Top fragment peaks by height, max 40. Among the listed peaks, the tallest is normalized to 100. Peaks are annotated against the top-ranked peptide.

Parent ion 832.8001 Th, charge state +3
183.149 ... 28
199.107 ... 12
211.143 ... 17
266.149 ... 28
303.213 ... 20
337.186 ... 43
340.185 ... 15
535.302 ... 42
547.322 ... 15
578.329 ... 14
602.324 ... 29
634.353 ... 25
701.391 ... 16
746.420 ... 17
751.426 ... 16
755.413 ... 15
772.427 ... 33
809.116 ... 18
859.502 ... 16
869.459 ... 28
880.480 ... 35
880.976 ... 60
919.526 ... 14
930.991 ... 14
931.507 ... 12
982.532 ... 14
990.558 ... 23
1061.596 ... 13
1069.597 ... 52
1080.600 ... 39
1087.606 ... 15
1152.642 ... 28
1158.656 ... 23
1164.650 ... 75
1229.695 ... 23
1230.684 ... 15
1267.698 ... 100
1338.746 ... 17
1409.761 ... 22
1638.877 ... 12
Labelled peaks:
y2 +RK 303.213
y5 +SPD 602.324
y6 +V 701.391
y7 +A 772.427
y10 +PSI 1069.597
y10++ 535.302
y12 +PT 1267.698
y12++ 634.353
y13 +A 1338.746
y14 +A 1409.761
y21++ 1080.600
y23++ +PA 1164.650
y24+++ +P 809.116
b3 +APP 266.149
b4 +A 337.186
b6 +PI 547.322
b8 +AQ 746.420
b9 +I 859.502
b11 +LD 1087.606
b12 +A 1158.656
b13 +A 1229.695
y11-H2O 1152.642
y18-NH3++ 931.507
internal PI-CO 183.149
internal PT 199.107
internal PI 211.143
internal PAPIAQ 578.329
Assignment: APPAPIAQILDAAPTPSIAVSPDRK, 98%
Mods: none
Bond coverage: 15 of 24
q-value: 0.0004
Source protein: Aminoacyl peptidase (CCNA_02753, A0A0H3C9W9)
Taxon: Caulobacter vibrioides
Measured neutral mass: 2495.378 Da
Residues the ladder does not order: P5-I6, A7-Q8, L10-D11, P14-T15, P16-I18, S21-D23, R24-K25

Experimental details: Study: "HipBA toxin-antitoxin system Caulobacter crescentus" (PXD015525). The sample is from Caulobacter vibrioides NA1000. Conditions of this sample: strain: NA1000; material: cells; genotype: wild type; time: exponential phase; medium: PYE; extract: SCX fraction, IMAC phosphopeptide enrichment. The proteins underwent trypsin digestion. Data were collected with HCD fragmentation on Q Exactive.